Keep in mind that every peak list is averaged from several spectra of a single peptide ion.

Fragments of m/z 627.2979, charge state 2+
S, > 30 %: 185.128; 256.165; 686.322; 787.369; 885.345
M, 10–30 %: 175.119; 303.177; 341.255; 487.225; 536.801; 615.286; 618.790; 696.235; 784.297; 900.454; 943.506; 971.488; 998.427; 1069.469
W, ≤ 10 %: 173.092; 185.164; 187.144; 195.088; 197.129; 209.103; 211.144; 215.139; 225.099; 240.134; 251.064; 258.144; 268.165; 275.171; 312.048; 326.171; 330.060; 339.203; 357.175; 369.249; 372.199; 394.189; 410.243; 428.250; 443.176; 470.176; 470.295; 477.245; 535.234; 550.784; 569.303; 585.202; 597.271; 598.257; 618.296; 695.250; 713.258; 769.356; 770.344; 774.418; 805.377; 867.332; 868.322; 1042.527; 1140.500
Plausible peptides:
* LAAITAQDS[Phospho]QR [0.99]
PTMs: phosphorylation on S9 | Formula: C48H85N16O21P | Backbone bonds with an ion: 10 of 10 | From protein: 5-methyltetrahydropteroyltriglutamate--homocysteine methyltransferase (metE, P25665)
Peak annotations: int. TA 173.092 | y1+ 175.119 | b2+ 185.128 | int. IT-CO 187.144 | int. IT-H2O 197.129 | int. IT 215.139 | b3+ 256.165 | y2+ 303.177 | a4+ 341.255 | b4+ 369.249 | y3-H3PO4+ 372.199 | y7-H3PO4++ 394.189 | y7++ 443.176 | y3+ 470.176 | b5+ 470.295 | y4-H3PO4+ 487.225 | y9++ 535.234 | y4+ 585.202 | y5-H3PO4+ 615.286 | precursor-H2O++ 618.296 | y6-H3PO4+ 686.322 | y5-H2O+ 695.250 | y5-NH3+ 696.235 | y5+ 713.258 | y6+ 784.297 | y7-H3PO4+ 787.369 | y7-H2O+ 867.332 | y7-NH3+ 868.322 | y7+ 885.345 | y8-H3PO4+ 900.454 | y9-H3PO4+ 971.488 | y8+ 998.427 | y10-H3PO4+ 1042.527 | y9+ 1069.469 | y10+ 1140.500

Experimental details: The sample material stems from Escherichia coli. The fragmentation method was HCD.